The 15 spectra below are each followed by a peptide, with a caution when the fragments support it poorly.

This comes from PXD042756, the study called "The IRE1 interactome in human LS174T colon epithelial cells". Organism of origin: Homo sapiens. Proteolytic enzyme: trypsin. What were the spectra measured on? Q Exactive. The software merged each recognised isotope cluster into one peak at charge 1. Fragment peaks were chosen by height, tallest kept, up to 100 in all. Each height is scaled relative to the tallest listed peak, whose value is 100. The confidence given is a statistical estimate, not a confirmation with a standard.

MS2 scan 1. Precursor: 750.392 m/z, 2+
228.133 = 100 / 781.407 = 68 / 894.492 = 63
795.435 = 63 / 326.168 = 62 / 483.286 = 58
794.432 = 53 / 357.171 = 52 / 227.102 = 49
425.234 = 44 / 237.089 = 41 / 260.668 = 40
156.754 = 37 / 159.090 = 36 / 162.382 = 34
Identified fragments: 237.09 [y2], 228.13 [b3], 357.17 [b4], 781.41 [b8], 894.49 [b9], 227.10 [int(EP)], 326.17 [int(PEV)], 425.23 [int(PEVV)]
Proposed peptide: GGLEPEVVLQQLMS [very likely, 90%]

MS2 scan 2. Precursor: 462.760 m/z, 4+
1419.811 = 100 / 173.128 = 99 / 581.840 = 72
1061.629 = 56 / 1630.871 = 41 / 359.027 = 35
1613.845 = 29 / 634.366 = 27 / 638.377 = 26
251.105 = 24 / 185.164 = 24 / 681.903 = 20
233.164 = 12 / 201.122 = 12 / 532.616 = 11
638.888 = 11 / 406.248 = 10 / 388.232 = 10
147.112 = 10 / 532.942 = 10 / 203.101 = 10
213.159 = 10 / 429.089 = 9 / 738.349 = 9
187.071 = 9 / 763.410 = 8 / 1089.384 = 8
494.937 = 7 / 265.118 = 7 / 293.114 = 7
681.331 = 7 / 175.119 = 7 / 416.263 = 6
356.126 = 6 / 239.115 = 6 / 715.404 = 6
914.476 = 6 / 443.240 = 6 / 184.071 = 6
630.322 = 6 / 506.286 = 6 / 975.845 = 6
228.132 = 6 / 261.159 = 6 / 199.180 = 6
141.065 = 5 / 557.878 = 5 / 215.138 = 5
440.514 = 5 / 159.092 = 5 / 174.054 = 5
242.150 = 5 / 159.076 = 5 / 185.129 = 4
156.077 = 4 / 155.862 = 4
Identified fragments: 175.12 [y1], 443.24 [y4], 406.25 [y7^2], 1061.63 [y9], 581.84 [y10^2], 388.23 [y10^3], 638.38 [y11^2], 681.90 [y12^2], 1419.81 [y13], 201.12 [b2], 1630.87 [y15-NH3], 173.13 [a2], 185.16 [int(LV-CO)], 213.16 [int(LV)], 215.14 [int(IT)], 228.13 [int(LN)], 239.12 [int(TH)]
Proposed peptide: SLNNGSITHLVIRPNGR [near certain, 99%]

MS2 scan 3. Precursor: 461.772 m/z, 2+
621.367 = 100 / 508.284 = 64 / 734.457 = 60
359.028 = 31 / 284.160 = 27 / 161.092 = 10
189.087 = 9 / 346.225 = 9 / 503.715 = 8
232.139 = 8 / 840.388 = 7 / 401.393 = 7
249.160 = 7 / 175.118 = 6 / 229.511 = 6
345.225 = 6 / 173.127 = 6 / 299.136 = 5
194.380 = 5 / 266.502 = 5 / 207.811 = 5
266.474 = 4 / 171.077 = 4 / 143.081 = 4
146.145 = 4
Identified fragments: 175.12 [y1], 232.14 [y2], 345.23 [y3], 508.28 [y4], 621.37 [y5], 734.46 [y6], 189.09 [b2], 171.08 [b2-H2O], 284.16 [b3-H2O], 161.09 [a2]
Proposed peptide: TSLLYLGR [near certain, 99%]

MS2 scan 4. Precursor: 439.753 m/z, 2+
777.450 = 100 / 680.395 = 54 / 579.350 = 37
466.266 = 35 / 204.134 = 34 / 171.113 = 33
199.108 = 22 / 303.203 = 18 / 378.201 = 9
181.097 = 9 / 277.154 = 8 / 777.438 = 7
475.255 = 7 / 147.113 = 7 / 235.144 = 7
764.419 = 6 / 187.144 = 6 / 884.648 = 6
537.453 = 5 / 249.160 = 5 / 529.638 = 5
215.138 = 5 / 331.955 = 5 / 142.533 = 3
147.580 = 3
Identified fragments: 147.11 [y1], 204.13 [y2], 303.20 [y3], 466.27 [y4], 579.35 [y5], 680.40 [y6], 777.45 [y7], 199.11 [b2], 181.10 [b2-H2O], 171.11 [a2], 187.14 [int(TL-CO)], 215.14 [int(TL)], 249.16 [int(LY-CO)], 277.15 [int(LY)], 378.20 [int(TLY)], 475.26 [int(PTLY)]
Proposed peptide: TPTLYVGK [near certain, 99%]

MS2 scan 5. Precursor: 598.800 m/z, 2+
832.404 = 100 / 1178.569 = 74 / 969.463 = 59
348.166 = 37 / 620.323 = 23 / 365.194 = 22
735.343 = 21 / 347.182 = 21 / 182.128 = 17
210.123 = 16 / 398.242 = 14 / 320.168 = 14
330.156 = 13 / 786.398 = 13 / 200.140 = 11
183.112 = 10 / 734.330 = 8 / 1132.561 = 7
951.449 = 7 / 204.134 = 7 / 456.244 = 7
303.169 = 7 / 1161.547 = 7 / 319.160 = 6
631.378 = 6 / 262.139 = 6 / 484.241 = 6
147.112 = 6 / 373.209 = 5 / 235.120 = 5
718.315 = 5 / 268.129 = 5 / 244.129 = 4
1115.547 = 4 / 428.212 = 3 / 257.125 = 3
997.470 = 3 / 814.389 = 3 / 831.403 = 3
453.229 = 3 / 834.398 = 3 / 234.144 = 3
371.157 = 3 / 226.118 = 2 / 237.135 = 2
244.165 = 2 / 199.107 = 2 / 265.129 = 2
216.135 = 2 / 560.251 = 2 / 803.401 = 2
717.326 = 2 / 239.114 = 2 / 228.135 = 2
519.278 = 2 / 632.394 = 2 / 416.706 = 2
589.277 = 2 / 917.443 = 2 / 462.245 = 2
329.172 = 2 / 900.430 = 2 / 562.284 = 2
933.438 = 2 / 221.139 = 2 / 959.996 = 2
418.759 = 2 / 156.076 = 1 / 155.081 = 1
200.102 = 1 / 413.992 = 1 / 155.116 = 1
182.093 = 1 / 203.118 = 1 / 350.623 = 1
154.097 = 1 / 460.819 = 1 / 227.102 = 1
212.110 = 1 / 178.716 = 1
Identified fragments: 147.11 [y1], 262.14 [y2], 519.28 [y5], 620.32 [y6], 832.40 [y8], 416.71 [y8^2], 969.46 [y9], 228.14 [b2], 365.19 [b3], 462.25 [b4], 735.34 [b7], 244.13 [y2-H2O], 814.39 [y8-H2O], 951.45 [y9-H2O], 210.12 [b2-H2O], 347.18 [b3-H2O], 348.17 [b3-NH3], 560.25 [b5-NH3], 717.33 [b7-H2O], 718.32 [b7-NH3], 831.40 [b8-NH3], 917.44 [b9-H2O], 200.14 [a2], 235.12 [int(HP)], 237.14 [int(VH)], 371.16 [int(PDTG)], 484.24 [int(PDTGI)]
Proposed peptide: QVHPDTGISS[+27.9949]K [very likely, 85%]

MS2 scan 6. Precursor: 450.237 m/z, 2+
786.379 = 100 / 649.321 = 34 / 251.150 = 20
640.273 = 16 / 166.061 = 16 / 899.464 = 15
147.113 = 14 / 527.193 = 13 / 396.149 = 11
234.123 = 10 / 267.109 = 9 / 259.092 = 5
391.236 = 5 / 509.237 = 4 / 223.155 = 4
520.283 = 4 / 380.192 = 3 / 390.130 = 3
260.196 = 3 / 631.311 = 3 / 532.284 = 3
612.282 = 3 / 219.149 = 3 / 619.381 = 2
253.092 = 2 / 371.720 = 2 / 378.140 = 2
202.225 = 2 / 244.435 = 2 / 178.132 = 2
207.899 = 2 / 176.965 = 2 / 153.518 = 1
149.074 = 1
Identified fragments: 147.11 [y1], 260.20 [y2], 391.24 [y3], 520.28 [y4], 649.32 [y5], 786.38 [y6], 251.15 [b2], 380.19 [b3], 509.24 [b4], 640.27 [b5], 631.31 [y5-H2O], 223.16 [a2], 612.28 [a5], 899.46 [parent], 259.09 [int(EE)], 267.11 [int(HE)], 378.14 [int(HEE-H2O)], 390.13 [int(EEM)], 396.15 [int(HEE)], 527.19 [int(HEEM)]
Proposed peptide: IHEEMLK [near certain, 99%]

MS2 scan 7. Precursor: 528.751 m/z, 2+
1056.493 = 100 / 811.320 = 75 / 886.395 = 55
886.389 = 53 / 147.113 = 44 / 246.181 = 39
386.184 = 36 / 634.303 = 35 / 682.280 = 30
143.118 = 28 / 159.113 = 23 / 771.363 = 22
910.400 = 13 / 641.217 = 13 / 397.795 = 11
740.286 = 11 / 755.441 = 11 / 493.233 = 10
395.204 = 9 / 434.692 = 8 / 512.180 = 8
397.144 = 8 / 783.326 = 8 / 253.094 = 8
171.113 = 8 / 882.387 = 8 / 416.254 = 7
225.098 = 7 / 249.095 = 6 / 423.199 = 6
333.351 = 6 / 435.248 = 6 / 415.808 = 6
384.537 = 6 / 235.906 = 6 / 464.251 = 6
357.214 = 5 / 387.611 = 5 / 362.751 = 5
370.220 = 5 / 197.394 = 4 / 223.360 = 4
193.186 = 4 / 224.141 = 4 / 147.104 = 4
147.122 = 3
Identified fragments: 147.11 [y1], 246.18 [y2], 634.30 [y6], 771.36 [y7], 386.18 [y7^2], 886.39 [y8], 493.23 [y9^2], 171.11 [b2], 423.20 [b4], 682.28 [b7], 811.32 [b8], 357.21 [y3-H2O], 434.69 [y8-H2O^2], 143.12 [a2], 395.20 [a4], 783.33 [a8], 1056.49 [parent], 225.10 [int(DH-CO)], 253.09 [int(DH)], 397.14 [int(DHGS)]
Proposed peptide: AVDHGSDEVK [near certain, 99%]

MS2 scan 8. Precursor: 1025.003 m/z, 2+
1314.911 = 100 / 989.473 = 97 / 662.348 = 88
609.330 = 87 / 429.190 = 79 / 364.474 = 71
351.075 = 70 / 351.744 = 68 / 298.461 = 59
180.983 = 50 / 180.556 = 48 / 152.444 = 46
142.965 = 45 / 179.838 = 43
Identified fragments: 662.35 [y5], 429.19 [b4]
Proposed peptide: IEEGLDQINKDMRETEK with an M+1 precursor [long shot, 35%]

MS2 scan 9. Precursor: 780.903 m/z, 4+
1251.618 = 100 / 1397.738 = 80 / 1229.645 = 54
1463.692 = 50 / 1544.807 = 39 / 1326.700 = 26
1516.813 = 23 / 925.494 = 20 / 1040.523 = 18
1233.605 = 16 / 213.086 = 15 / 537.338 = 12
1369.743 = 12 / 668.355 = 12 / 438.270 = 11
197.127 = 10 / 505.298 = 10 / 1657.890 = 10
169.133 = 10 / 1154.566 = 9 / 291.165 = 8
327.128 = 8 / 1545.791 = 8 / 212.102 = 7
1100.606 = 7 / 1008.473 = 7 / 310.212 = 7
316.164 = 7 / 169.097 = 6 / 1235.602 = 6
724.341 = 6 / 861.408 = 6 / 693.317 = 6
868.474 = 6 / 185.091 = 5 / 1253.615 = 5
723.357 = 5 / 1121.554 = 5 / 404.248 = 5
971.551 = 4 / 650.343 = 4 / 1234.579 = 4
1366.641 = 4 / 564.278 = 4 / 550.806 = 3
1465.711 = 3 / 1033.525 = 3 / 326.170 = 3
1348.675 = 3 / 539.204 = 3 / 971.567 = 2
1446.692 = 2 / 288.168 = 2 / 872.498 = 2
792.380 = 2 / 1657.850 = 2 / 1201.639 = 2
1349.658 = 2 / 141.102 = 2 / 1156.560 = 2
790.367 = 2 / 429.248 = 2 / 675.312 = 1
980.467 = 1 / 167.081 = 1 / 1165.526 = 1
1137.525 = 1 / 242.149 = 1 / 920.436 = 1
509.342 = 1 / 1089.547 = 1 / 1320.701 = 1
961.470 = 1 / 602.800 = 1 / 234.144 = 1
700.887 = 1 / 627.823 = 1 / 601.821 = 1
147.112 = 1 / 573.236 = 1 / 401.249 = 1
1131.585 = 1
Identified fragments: 147.11 [y1], 234.14 [y2], 291.17 [y3], 404.25 [y4], 505.30 [y5], 668.36 [y6], 868.47 [y8], 925.49 [y9], 1040.52 [y10], 1154.57 [y11], 1251.62 [y12], 1366.64 [y13], 1463.69 [y14], 197.13 [b2], 310.21 [b3], 438.27 [b4], 537.34 [b5], 872.50 [b8], 971.57 [b9], 1100.61 [b10], 550.81 [b10^2], 1229.65 [b11], 1326.70 [b12], 1397.74 [b13], 1544.81 [b14], 1657.89 [b15], 650.34 [y6-H2O], 326.17 [y6-NH3^2], 1233.61 [y12-H2O], 675.31 [y13-NH3^2], 1089.55 [b20-H2O^2], 169.13 [a2], 509.34 [a5], 1369.74 [a13], 1516.81 [a14], 141.10 [int(PA-CO)], 169.10 [int(PA)], 185.09 [int(PD-CO)], 212.10 [int(PN)], 213.09 [int(PD)], 242.15 [int(LQ)], 316.16 [int(PAF)], 327.13 [int(DPN)], 429.25 [int(PAFL)], 539.20 [int(PDPND)], 564.28 [int(PTHVE)], 693.32 [int(PTHVEE)]
Proposed peptide: PVLQVPTHVEEPAFLPDPNDGSLYTLGSK [near certain, 99%]

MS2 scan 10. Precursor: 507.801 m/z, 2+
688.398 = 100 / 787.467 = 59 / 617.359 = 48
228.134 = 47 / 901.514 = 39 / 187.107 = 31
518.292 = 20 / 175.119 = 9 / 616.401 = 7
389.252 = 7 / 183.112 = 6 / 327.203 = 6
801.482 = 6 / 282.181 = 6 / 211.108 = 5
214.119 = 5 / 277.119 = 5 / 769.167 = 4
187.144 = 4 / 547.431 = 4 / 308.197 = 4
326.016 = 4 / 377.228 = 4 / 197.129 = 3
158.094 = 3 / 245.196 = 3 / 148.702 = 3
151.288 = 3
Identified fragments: 175.12 [y1], 389.25 [y3], 518.29 [y4], 617.36 [y5], 688.40 [y6], 787.47 [y7], 901.51 [y8], 228.13 [b2], 327.20 [b3], 158.09 [y1-NH3], 211.11 [b2-NH3], 214.12 [int(NV)]
Proposed peptide: INVAVETLR [near certain, 99%]

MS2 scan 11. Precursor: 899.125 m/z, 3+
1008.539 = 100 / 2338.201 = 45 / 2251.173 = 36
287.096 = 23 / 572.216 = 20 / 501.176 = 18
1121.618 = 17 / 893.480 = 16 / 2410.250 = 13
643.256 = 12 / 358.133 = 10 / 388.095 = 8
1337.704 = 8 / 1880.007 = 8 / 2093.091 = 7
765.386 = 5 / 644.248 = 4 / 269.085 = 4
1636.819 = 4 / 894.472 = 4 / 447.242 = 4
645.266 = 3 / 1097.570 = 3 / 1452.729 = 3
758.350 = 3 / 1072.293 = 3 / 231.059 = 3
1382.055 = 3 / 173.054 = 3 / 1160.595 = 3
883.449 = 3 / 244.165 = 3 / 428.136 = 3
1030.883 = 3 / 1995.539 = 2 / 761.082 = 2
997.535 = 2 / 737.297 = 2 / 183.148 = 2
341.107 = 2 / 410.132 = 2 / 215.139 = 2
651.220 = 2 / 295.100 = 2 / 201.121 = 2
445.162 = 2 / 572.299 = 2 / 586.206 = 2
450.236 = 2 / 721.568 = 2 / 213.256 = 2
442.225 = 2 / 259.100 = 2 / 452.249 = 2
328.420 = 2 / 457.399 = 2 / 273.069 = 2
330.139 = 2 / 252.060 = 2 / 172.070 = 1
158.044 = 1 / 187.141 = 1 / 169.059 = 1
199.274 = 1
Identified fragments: 244.17 [y2], 1008.54 [y9], 1121.62 [y10], 1337.70 [y12], 1452.73 [y13], 883.45 [y16^2], 2093.09 [y19], 1097.57 [y20^2], 2251.17 [y21], 2338.20 [y22], 173.05 [b2], 287.10 [b3], 358.13 [b4], 445.16 [b5], 442.23 [y4-H2O], 893.48 [y8-H2O], 894.47 [y8-NH3], 447.24 [y8-H2O^2], 1160.60 [y22-H2O^2], 269.09 [b3-H2O], 341.11 [b4-NH3], 428.14 [b5-NH3], 586.21 [b7-NH3], 259.10 [a3], 330.14 [a4], 172.07 [int(GN)], 187.14 [int(TL-CO)], 215.14 [int(TL)]
Proposed peptide: DGNASGTTLLEALDCILPPTRPTDKP [very likely, 90%]

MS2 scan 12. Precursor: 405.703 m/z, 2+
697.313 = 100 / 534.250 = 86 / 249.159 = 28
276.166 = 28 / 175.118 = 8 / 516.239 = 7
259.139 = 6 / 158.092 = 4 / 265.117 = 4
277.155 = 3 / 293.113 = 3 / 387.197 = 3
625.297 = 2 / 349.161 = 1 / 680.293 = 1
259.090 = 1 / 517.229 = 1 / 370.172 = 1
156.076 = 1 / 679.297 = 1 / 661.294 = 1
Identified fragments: 534.25 [y5], 697.31 [y6], 349.16 [y6^2], 277.16 [b2], 516.24 [y5-H2O], 517.23 [y5-NH3], 679.30 [y6-H2O], 680.29 [y6-NH3], 249.16 [a2]
Proposed peptide: IYNSEGK [toss-up, 55%]

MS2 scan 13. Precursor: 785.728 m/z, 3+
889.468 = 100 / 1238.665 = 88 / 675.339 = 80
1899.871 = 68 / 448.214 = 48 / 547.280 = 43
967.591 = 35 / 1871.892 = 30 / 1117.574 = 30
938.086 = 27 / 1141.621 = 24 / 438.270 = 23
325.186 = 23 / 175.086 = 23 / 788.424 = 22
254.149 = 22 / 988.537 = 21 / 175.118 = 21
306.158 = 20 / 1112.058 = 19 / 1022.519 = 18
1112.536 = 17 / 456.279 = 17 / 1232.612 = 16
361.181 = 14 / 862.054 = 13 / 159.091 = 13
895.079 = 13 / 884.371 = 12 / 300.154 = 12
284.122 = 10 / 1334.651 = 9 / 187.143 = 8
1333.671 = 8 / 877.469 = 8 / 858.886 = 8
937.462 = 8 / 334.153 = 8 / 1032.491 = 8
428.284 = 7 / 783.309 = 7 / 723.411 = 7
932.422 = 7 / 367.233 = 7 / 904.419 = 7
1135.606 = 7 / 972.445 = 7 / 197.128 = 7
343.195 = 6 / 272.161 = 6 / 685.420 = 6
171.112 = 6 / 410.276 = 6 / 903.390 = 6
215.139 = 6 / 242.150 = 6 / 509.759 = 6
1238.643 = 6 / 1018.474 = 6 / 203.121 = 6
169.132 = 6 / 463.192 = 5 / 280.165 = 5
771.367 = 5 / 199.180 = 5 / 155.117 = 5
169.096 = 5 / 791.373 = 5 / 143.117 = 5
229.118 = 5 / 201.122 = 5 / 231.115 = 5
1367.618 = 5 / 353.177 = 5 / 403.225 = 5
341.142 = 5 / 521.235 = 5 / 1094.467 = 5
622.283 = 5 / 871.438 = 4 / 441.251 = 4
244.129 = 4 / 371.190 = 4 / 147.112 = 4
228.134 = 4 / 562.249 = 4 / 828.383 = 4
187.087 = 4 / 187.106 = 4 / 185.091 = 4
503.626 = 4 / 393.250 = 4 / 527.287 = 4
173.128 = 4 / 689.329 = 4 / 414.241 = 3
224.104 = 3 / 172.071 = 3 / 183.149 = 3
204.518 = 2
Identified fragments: 175.12 [y1], 361.18 [y3], 448.21 [y4], 547.28 [y5], 675.34 [y6], 788.42 [y7], 889.47 [y8], 988.54 [y9], 1117.57 [y10], 1232.61 [y11], 1899.87 [y18], 171.11 [b2], 272.16 [b3], 456.28 [b5], 1022.52 [b11], 1367.62 [b14], 771.37 [y14-H2O^2], 254.15 [b3-H2O], 367.23 [b4-H2O], 438.27 [b5-H2O], 143.12 [a2], 428.28 [a5], 169.10 [int(AP)], 173.13 [int(VT-CO)], 187.11 [int(VS)], 187.14 [int(LT-CO)], 197.13 [int(LT-H2O)], 201.12 [int(VT)], 215.14 [int(LT)], 228.13 [int(QV)], 229.12 [int(EV)], 242.15 [int(LQ)], 244.13 [int(VSG)], 284.12 [int(PAD)], 325.19 [int(TLQ-H2O)], 341.14 [int(PADG)], 343.20 [int(TLQ)]
Proposed peptide: GLTLAPADGPT[+27.9949]TDEVTLQVSGER [likely, 70%]; else GLTLAPADGPTT[+27.9949]DEVTLQVSGER [long shot, 15%]
The fragments leave the site open.

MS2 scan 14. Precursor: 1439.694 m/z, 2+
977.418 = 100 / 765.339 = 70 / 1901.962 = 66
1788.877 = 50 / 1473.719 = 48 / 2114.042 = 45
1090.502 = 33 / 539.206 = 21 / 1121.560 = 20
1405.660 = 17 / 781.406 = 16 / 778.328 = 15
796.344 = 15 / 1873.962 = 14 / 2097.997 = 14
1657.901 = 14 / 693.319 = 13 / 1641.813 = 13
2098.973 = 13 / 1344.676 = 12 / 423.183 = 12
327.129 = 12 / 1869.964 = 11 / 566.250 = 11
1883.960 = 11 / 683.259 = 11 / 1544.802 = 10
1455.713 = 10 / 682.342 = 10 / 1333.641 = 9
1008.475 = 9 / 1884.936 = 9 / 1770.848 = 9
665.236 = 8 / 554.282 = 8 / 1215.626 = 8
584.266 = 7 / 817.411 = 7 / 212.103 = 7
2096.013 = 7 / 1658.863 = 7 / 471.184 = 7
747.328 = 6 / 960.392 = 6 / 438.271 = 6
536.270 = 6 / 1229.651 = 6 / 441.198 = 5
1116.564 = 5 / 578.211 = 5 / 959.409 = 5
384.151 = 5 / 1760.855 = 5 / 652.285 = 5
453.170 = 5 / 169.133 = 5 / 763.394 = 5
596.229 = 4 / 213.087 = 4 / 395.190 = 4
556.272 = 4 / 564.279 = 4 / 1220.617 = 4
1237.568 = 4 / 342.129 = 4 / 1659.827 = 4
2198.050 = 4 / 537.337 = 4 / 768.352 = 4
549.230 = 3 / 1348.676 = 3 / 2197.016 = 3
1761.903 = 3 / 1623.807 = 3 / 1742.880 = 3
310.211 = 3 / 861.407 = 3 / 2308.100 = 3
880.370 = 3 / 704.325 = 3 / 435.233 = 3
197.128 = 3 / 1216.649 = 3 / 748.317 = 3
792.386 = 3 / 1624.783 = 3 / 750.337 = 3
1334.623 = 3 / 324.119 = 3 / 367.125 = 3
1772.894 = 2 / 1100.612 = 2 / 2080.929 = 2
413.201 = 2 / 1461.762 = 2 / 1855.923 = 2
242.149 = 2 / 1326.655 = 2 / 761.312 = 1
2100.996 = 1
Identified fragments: 765.34 [y7], 880.37 [y8], 977.42 [y9], 1090.50 [y10], 1237.57 [y11], 1405.66 [y13], 342.13 [b3], 441.20 [b4], 554.28 [b5], 682.34 [b6], 781.41 [b7], 1116.56 [b10], 1215.63 [b11], 1344.68 [b12], 1473.72 [b13], 1641.81 [b15], 1788.88 [b16], 1901.96 [b17], 2114.04 [b19], 747.33 [y7-H2O], 748.32 [y7-NH3], 959.41 [y9-H2O], 960.39 [y9-NH3], 2080.93 [y19-NH3], 324.12 [b3-H2O], 423.18 [b4-H2O], 536.27 [b5-H2O], 763.39 [b7-H2O], 1326.66 [b12-H2O], 1455.71 [b13-H2O], 1623.81 [b15-H2O], 1624.78 [b15-NH3], 1770.85 [b16-H2O], 1883.96 [b17-H2O], 1884.94 [b17-NH3], 2096.01 [b19-H2O], 2308.10 [b21-NH3], 413.20 [a4], 1873.96 [a17], 169.13 [int(PV-CO)], 197.13 [int(PV)], 212.10 [int(PN)], 213.09 [int(DP)], 242.15 [int(LQ)], 310.21 [int(PVL)], 327.13 [int(DPN)], 384.15 [int(PNDG)], 435.23 [int(VPTH)], 438.27 [int(PVLQ)], 471.18 [int(PNDGS)], 537.34 [int(PVLQV)], 539.21 [int(PDPND)], 564.28 [int(PTHVE)], 584.27 [int(PNDGSL)], 596.23 [int(PDPNDG)], 693.32 [int(PTHVEE)]
Proposed peptide: EDPVLQVPTHVEEPAFLPDPNDGSLY [near certain, 99%]

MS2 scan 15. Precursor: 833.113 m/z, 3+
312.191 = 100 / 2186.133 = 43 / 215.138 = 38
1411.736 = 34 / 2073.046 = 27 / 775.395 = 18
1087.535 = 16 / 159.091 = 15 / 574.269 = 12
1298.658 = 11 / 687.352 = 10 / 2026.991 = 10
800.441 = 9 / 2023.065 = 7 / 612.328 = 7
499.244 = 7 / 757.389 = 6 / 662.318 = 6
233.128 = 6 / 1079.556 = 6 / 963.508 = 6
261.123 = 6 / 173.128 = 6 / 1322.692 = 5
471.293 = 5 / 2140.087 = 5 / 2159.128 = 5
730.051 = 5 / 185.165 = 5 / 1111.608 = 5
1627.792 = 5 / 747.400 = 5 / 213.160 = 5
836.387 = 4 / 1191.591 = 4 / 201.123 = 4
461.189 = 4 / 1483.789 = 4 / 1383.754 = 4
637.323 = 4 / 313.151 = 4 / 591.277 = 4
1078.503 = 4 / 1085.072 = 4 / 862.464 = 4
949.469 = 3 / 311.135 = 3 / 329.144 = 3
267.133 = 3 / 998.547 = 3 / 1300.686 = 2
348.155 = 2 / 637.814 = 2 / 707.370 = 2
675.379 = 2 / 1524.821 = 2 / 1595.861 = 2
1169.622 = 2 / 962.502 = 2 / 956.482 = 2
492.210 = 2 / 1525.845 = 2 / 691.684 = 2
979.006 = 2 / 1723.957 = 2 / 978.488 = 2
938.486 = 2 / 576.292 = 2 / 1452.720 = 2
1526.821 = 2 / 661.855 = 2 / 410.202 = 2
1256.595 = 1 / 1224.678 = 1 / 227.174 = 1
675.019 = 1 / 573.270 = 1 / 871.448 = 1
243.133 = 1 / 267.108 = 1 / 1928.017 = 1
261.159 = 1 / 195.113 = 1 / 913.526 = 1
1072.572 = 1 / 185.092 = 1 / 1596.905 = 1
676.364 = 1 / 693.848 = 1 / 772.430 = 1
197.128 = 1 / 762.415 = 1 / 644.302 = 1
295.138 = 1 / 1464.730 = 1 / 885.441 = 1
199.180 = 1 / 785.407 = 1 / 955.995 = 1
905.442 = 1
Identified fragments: 215.14 [y2], 312.19 [y3], 885.44 [y8], 998.55 [y9], 1111.61 [y10], 261.12 [b2], 348.16 [b3], 492.21 [b5], 591.28 [b6], 662.32 [b7], 775.40 [b8], 1087.54 [b11], 2073.05 [b19], 2186.13 [b20], 197.13 [y2-H2O], 573.27 [b6-H2O], 644.30 [b7-H2O], 757.39 [b8-H2O], 1256.60 [b12-NH3], 1595.86 [b15-NH3], 963.51 [b18-H2O^2], 1085.07 [b20-NH3^2], 233.13 [a2], 747.40 [a8], 185.09 [int(PS)], 195.11 [int(PP)], 199.18 [int(LL-CO)], 227.17 [int(LL)], 243.13 [int(EL)], 267.11 [int(HE)], 295.14 [int(PSQ-H2O)], 313.15 [int(PSQ)], 329.14 [int(PSGS)], 461.19 [int(GHHE)], 159.09 [imm W]
Proposed peptide: YPSGSVALPSQWLLIGHHELPPV [near certain, 99%]